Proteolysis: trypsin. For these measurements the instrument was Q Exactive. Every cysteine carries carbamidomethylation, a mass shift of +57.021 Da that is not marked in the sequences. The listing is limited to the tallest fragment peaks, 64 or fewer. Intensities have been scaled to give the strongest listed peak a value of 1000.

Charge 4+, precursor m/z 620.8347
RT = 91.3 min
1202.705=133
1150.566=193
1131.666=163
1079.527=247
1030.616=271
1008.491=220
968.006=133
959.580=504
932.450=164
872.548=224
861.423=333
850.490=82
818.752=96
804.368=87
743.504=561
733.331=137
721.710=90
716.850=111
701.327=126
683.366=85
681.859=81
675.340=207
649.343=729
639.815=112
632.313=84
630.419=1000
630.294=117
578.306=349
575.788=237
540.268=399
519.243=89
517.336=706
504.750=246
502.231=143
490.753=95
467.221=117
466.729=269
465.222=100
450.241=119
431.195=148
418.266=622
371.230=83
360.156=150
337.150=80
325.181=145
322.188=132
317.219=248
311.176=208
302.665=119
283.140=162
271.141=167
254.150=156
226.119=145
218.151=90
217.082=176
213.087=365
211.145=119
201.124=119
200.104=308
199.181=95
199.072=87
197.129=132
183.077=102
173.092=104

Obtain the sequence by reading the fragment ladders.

The precursor is at m/z 620.8347, its charge is 4+, and its neutral mass is 2479.310 Da.

The y ions, taken from the C-terminus, build up from water plus a proton (19.018):
y(n) 317.219: +298.201 = a gap of unknown composition
y(n) 418.266: +101.047 = T
y(n) 517.336: +99.070 = V
y(n) 630.419: +113.083 = L/I
y(n) 743.504: +113.085 = L/I
y(n) 872.548: +129.044 = E
y(n) 959.580: +87.032 = S
y(n) 1030.616: +71.036 = A
y(n) 1131.666: +101.050 = T
y(n) 1202.705: +71.039 = A
Final y -> MH+: 1277.61 = a gap of unknown composition

b ladder from the N-terminus, baseline proton = 1.007:
b(n) 322.188: +321.181 = a gap of unknown composition
b(n) 578.306: +256.118 = tentatively Q + Q
b(n) 649.343: +71.037 = A
b(n) 861.423: +212.080 = possibly D + P (order not shown)
b(n) 1008.491: +147.068 = F
b(n) 1079.527: +71.036 = A
b(n) 1150.566: +71.039 = A

The complement of y 1202.705 lies 128.05 from b 1150.566: Q

That gives [321.181 Da][256.118 Da]A[212.080 Da]FAAQATASELLVT[298.201 Da]; these steps do not settle the rest. Leu and Ile weigh the same, so both are written L.

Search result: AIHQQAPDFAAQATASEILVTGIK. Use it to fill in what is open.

321.181: AIH, 321.180 by calculation
256.118: QQ, 256.117 by calculation
212.080: PD, 212.080 by calculation
298.201: GIK, 298.200 by calculation
The peptide's calculated mass is 2479.307 Da.

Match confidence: 0.99
Fragment annotation:
internal AT: 173.092
internal SE-H2O: 199.072
internal QA: 200.104
y4-NH3++: 201.124
internal PD: 213.087
internal SE: 217.082
internal AAQ: 271.141
y3: 317.219
b3: 322.188
internal PDF: 360.156
internal LVTG: 371.230
y4: 418.266
internal APDF: 431.195
internal HQQA: 465.222
internal PDFAA: 502.231
b9++: 504.750
y5: 517.336
b10++: 540.268
b11++: 575.788
b5: 578.306
internal PDFAAQ: 630.294
y6: 630.419
b6-NH3: 632.313
b12++: 639.815
b6: 649.343
b13++: 675.340
b14-H2O++: 716.850
y7: 743.504
b8: 861.423
y8: 872.548
y9: 959.580
b9: 1008.491
y10: 1030.616
b10: 1079.527
y11: 1131.666
b11: 1150.566
y12: 1202.705